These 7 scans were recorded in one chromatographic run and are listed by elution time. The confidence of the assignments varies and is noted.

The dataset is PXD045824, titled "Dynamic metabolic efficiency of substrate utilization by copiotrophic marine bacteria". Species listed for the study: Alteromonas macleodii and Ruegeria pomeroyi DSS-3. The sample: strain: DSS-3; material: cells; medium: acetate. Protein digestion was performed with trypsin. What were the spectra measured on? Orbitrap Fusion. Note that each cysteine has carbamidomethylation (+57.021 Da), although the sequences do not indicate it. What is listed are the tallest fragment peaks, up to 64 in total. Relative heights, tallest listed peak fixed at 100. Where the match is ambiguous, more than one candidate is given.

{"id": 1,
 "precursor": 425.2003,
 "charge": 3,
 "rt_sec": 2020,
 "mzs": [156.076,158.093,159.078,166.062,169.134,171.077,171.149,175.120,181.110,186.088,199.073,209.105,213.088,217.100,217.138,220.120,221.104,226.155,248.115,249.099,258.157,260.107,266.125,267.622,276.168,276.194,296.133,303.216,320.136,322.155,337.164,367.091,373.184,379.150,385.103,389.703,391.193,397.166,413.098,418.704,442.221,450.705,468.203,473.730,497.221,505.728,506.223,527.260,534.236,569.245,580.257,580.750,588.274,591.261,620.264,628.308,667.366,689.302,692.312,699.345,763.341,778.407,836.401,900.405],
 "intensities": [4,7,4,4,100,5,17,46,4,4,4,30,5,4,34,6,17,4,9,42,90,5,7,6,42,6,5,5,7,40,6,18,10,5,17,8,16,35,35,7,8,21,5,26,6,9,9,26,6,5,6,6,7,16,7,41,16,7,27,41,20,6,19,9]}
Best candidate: LMQHATGPDM[Oxidation]R via the M+1 peak
Certainty: 0.99
Other candidates: nothing close
Molecular formula: C51H85N17O17S2
Theoretical neutral mass: 1271.5751 Da
Bonds covered: 9 of 10
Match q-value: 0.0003
Annotation: 158.09 (y1-NH3), 175.12 (y1), 217.14 (a2), 258.16 (y2-CH4SO), 267.62 (y4++), 296.13 (y5++), 322.16 (y2), 337.16 (internal QHA), 373.18 (b3), 397.17 (internal MQH), 418.70 (b8++), 450.71 (y8++), 468.20 (internal MQHA), 505.73 (y9-H2O++), 506.22 (y9-NH3++), 527.26 (y5-CH4SO), 534.24 (y4), 580.26 (y10++), 591.26 (y5), 628.31 (y6-CH4SO), 692.31 (y6), 699.35 (y7-CH4SO), 763.34 (y7), 836.40 (b8), 900.41 (y8)

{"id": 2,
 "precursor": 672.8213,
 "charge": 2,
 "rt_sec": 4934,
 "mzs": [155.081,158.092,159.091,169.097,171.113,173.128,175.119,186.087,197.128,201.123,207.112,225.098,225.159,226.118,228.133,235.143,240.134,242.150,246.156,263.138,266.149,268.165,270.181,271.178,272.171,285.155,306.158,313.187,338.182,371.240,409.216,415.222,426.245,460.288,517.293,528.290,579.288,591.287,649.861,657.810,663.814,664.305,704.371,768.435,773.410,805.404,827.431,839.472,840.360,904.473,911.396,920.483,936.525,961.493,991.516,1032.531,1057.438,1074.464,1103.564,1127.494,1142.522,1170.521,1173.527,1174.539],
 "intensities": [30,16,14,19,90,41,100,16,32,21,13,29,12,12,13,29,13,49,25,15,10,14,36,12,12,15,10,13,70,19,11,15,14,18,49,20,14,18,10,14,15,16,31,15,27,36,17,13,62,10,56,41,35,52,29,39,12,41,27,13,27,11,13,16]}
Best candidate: AVVYAGGWSDYR via the M+1 peak
Certainty: 0.99
Other candidates: nothing close
Molecular formula: C62H86N16O18
Theoretical neutral mass: 1342.6306 Da
Bonds covered: 6 of 11
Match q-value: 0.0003
Annotation: 158.09 (y1-NH3), 159.09 (imm(W)), 171.11 (b2), 175.12 (y1), 186.09 (internal AGG), 270.18 (b3), 338.18 (y2), 663.81 (p-NH3++), 840.36 (y7), 911.40 (y8), 1057.44 (y9-NH3), 1074.46 (y9), 1173.53 (y10), 1174.54 (y10 isotope)

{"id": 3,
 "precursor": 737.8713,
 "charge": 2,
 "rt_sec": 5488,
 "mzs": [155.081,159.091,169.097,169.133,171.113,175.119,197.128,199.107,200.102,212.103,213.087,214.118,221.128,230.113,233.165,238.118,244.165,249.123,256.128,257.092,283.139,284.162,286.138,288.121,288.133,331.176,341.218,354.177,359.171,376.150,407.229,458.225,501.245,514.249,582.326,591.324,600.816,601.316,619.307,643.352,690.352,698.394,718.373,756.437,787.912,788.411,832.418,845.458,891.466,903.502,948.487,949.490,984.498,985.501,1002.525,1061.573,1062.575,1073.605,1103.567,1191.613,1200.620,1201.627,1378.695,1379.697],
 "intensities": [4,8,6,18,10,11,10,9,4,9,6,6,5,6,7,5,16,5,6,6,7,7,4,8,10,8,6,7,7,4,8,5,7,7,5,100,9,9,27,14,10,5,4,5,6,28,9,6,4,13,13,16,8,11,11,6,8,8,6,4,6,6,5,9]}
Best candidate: WSPTGINVPDYPK via the M+1 peak
Certainty: 0.99
Other candidates: nothing close
Molecular formula: C69H100N16O20
Theoretical neutral mass: 1472.7300 Da
Bonds covered: 8 of 12
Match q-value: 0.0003
Annotation: 159.09 (imm(W)), 244.17 (y2), 407.23 (y3), 600.82 (y11++), 601.32 (y11++ isotope), 619.31 (y5), 718.37 (y6), 832.42 (y7), 985.50 (y9-NH3), 1002.53 (y9), 1103.57 (y10), 1200.62 (y11), 1201.63 (y11 isotope)

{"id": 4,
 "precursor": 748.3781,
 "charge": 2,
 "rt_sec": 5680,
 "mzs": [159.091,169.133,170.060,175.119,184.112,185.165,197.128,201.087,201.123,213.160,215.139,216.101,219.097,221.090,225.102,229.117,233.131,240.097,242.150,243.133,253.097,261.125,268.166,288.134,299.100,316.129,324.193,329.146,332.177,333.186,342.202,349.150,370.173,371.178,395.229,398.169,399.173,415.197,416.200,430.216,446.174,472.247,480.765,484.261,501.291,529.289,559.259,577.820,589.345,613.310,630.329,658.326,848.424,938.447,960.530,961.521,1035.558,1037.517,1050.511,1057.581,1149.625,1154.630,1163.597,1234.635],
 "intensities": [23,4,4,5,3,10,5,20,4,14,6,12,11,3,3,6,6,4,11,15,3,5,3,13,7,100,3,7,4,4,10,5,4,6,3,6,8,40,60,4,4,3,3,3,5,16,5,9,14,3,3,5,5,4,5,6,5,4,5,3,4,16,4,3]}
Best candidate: M[Oxidation]LATTLGSDPFIGR via the M+1 peak
Certainty: 0.25
Other candidates: nothing close
Annotation: 175.12 (y1), 197.13 (b2-CH4SO), 233.13 (a2), 261.13 (b2), 268.17 (b3-CH4SO), 415.20 (b4-H2O), 416.20 (y8-NH3++), 472.25 (y9-H2O++), 589.35 (y5), 848.42 (y8), 961.52 (y9), 1163.60 (y11), 1234.64 (y12)

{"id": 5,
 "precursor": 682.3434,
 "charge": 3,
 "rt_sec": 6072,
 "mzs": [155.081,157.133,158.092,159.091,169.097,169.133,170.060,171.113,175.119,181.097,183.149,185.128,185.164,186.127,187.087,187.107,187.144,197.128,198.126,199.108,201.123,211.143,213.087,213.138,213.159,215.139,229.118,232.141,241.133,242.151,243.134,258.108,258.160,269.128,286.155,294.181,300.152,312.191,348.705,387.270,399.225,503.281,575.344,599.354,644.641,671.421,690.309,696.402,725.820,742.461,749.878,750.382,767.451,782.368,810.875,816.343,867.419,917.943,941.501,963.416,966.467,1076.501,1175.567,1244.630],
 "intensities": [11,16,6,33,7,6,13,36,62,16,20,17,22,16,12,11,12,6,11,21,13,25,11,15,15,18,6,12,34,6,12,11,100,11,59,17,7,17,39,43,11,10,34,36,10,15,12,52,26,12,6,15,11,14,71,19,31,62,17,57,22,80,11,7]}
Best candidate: LPTLGIAGDEDGSTPPDLVR, carrying a sodium ion in place of a proton (+21.982 Da) at an undetermined site
Certainty: 0.90
Other candidates: nothing close
Annotation: 158.09 (y1-NH3), 175.12 (y1), 183.15 (a2), 211.14 (b2), 242.15 (internal GIA), 294.18 (b3-H2O), 312.19 (b3), 348.71 (y6++), 387.27 (y3), 399.23 (y7++), 599.35 (y5), 690.31 (y13++), 696.40 (y6), 725.82 (y14++), 782.37 (y15++), 810.88 (y16++), 867.42 (y17++), 917.94 (y18++), 941.50 (y9), 966.47 (y19++)

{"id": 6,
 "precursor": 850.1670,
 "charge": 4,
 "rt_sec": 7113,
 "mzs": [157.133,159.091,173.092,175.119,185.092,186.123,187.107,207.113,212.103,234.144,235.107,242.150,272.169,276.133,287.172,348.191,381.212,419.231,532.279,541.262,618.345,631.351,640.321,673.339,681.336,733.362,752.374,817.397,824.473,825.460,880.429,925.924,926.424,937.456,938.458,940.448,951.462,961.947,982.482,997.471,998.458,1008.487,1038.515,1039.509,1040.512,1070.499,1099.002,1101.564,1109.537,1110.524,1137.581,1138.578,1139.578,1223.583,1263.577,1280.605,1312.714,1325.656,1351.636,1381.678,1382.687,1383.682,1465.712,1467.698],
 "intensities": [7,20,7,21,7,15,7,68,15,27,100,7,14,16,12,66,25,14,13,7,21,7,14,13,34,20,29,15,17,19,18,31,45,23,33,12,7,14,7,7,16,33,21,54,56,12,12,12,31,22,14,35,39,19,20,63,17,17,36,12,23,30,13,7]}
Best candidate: GKLNCGVTTGLVGFAAPDSNGEWKGFDVALCR via the M+1 peak
Certainty: 0.90
Other candidates: nothing close
Molecular formula: C148H230N42O46S2
Theoretical neutral mass: 3395.6391 Da
Bonds covered: 10 of 31
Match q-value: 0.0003
Annotation: 159.09 (imm(W)), 175.12 (y1), 186.12 (b2), 618.35 (y5), 733.36 (y6), 880.43 (y7), 925.92 (y16++), 926.42 (y16++ isotope), 937.46 (y8), 938.46 (y8 isotope), 1070.50 (y19++), 1099.00 (y20++), 1101.56 (b11), 1325.66 (y25-H2O++)

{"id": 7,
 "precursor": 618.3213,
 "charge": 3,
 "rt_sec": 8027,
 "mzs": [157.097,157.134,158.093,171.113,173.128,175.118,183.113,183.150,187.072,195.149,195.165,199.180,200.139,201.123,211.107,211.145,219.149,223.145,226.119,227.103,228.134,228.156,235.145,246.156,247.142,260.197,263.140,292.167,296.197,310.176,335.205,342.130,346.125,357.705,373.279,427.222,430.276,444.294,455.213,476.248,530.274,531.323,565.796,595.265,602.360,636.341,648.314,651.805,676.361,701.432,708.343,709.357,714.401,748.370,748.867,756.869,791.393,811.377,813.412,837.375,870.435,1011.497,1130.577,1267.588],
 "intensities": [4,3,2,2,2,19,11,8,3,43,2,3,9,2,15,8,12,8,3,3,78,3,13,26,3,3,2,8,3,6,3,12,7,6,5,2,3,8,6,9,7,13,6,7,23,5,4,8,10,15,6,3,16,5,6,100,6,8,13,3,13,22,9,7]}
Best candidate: LNIPLLSSAMDTVTEAR with a sodium ion in place of a proton (+21.982 Da); the site is not settled
Certainty: 0.90
Other candidates: nothing close
Annotation: 158.09 (y1-NH3), 173.13 (internal LS-CO), 175.12 (y1), 183.11 (internal LS-H2O), 183.15 (internal IP-CO), 200.14 (a2), 201.12 (internal LS), 211.11 (b2-NH3), 211.15 (internal IP), 228.13 (b2), 246.16 (y2), 476.25 (y4), 595.27 (y11++), 651.81 (y12++), 676.36 (y6), 708.34 (y13++), 756.87 (y14++), 813.41 (y15++), 870.44 (y16++)